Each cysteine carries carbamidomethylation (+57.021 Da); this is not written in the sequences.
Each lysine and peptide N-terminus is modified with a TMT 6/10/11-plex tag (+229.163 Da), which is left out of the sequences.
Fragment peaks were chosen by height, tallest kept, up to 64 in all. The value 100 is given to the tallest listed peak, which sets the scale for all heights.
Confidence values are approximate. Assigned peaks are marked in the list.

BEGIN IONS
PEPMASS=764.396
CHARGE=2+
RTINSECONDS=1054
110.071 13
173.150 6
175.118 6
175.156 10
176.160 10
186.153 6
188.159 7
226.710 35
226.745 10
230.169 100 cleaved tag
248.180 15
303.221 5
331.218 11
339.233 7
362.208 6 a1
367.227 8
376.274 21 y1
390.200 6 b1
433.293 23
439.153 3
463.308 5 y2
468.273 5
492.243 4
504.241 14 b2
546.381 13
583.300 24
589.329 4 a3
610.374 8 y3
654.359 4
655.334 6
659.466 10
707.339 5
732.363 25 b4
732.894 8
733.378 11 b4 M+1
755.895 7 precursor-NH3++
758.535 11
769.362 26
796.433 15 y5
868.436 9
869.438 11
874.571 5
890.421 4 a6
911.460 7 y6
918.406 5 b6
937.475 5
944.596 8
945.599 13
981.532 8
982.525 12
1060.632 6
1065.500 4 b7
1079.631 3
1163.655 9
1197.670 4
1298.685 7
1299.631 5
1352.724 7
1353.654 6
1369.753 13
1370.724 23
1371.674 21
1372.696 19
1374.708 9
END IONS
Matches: {"CNIDGEFSK": 0.99}
Molecular formula: C60[13C]8H108N14[15N]2O21S; Calculated monoisotopic mass: 1526.7805 Da; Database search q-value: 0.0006; Precursor neutral mass: 1526.777 Da; Order not shown by the fragments: G5-E6

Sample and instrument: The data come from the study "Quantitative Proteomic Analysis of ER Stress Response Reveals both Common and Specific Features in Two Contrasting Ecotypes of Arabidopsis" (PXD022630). Sample from Arabidopsis thaliana. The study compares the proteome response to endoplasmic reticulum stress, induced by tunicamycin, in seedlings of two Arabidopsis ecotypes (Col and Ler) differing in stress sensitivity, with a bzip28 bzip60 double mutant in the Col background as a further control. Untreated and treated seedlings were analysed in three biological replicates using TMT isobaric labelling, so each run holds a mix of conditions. Sample conditions: material: whole seedlings. Proteolysis was carried out with trypsin. Acquired on Q Exactive with HCD.